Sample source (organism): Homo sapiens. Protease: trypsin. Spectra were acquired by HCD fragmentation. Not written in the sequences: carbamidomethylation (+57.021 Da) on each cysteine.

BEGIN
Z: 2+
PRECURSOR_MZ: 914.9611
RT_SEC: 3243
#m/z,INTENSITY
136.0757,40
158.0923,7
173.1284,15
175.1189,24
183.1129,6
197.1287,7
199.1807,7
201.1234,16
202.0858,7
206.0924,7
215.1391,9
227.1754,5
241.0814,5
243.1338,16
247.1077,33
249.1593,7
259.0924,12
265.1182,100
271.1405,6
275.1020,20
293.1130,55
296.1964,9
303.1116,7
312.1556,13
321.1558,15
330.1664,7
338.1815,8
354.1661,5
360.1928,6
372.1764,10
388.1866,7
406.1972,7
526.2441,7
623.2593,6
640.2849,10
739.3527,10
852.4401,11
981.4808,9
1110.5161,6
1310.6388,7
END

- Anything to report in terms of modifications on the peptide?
  No reportable modification.

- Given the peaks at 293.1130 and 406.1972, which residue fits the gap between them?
  Here the gap is 113.0842, a match for leucine or isoleucine (L/I) with its residue mass of 113.0841.

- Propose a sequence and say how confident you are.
  1) EYILSLEELVNGMYR (confident, 99%)

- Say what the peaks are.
  immonium Y at 136.0757, y1-NH3 at 158.0923, int(LS-CO) at 173.1284, y1 at 175.1189, int(LS-H2O) at 183.1129, int(IL-CO) at 199.1807, int(LS) at 201.1234, int(LE-CO) at 215.1391, int(IL) at 227.1754, int(EE-H2O) at 241.0814, int(LE) at 243.1338, int(EE) at 259.0924, a2 at 265.1182, int(VNG) at 271.1405, b2-H2O at 275.1020, b2 at 293.1130, int(NGM) at 303.1116, int(SLE-H2O) at 312.1556, y2-NH3 at 321.1558, int(SLE) at 330.1664, y2 at 338.1815, int(LEE-H2O) at 354.1661, int(LEE) at 372.1764, b3-H2O at 388.1866, b3 at 406.1972, y4 at 526.2441, y5-NH3 at 623.2593, y5 at 640.2849, y6 at 739.3527, y7 at 852.4401, y8 at 981.4808, y9 at 1110.5161, y11 at 1310.6388

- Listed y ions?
  y1, y2, y4, y5, y6, y7, y8, y9 and y11.

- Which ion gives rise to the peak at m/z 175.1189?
  What appears at m/z 175.1189 is y1, namely the last residue (R), charge 1+.

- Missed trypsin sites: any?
  Missed cleavages: none.